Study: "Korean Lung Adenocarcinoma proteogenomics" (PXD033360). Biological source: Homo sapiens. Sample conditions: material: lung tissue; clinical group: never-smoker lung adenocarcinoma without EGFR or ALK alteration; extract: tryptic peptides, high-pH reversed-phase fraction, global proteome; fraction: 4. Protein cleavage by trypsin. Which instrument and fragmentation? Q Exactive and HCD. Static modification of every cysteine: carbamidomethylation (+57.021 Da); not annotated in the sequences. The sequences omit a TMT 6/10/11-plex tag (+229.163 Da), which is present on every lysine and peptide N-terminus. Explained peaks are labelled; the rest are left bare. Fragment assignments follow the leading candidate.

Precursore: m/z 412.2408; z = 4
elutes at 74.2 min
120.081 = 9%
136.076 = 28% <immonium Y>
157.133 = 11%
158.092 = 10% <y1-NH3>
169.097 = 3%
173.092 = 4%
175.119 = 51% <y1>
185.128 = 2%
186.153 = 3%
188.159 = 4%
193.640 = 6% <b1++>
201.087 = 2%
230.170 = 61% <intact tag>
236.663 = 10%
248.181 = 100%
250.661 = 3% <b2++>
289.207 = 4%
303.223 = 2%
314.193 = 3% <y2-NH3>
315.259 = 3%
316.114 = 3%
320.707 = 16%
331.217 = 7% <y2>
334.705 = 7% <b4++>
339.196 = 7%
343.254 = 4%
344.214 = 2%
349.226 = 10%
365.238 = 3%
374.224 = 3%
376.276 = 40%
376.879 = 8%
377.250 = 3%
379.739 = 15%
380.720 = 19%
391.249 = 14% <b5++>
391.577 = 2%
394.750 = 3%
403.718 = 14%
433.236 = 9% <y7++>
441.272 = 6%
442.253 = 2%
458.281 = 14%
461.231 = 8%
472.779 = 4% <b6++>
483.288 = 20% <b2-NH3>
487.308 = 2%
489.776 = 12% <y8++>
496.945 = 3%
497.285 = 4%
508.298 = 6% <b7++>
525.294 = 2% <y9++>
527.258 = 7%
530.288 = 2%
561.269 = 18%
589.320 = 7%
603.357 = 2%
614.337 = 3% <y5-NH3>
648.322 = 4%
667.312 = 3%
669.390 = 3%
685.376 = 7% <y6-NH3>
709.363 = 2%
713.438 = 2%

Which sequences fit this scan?
RNPALYASNVRR - high, 99%